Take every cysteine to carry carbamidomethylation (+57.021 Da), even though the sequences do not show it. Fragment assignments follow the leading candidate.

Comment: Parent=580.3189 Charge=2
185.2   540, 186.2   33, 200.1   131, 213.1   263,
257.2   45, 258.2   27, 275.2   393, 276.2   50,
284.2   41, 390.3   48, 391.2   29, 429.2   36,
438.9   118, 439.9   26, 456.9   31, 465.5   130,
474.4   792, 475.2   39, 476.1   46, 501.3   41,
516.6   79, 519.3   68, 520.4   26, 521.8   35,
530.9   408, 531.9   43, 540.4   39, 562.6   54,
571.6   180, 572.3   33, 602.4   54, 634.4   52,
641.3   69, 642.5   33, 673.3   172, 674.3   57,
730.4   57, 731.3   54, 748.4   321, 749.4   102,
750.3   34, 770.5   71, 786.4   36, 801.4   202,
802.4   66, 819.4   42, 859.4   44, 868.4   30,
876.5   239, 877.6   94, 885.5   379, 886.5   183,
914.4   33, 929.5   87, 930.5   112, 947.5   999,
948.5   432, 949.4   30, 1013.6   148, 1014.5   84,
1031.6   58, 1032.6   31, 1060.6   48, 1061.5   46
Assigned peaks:
y2 +KK	275.2
y3 +D	390.3
y4 +E	519.3
y5 +D	634.4
y6 +N	748.4
y7 +K	876.5
y7++	438.9
y8 +A	947.5
y8++	474.4
y9 +I	1060.6
y9++	530.9
b2 +VI	213.1
b3 +A	284.2
b6 +KND	641.3
b7 +E	770.5
b8 +D	885.5
b9 +K	1013.6
y2-H2O	257.2
y4-H2O	501.3
y6-H2O	730.4
y7-NH3	859.4
y8-H2O	929.5
y8-NH3	930.5
y8-H2O++	465.5
b8-NH3	868.4
a2	185.2
prec-H2O++	571.6
y4 isotope	520.4
b6 isotope	642.5
y6 isotope	749.4
y7 isotope	877.6
b8 isotope	886.5
y8 isotope	948.5
b9 isotope	1014.5
First choice: VIAKNDEDKK - near certain, 99%
Formula: C49H86N14O18
Calculated monoisotopic mass: 1158.6245 Da
Bond coverage: 9 of 9
Neutral mass: 1158.623 Da

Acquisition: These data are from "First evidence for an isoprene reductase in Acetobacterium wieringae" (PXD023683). Recorded for this sample: organism: enrichment culture (Acetobacterium wieringae and Comamonas sp.); material: cells; medium: H2/bicarbonate minimal medium; treatment: isoprene; time: 10 days. The enzyme used for digestion was trypsin. Tandem mass spectra were obtained on Orbitrap Fusion Lumos by means of HCD fragmentation. Fragment masses are of low resolution, good to about 0.5 m/z.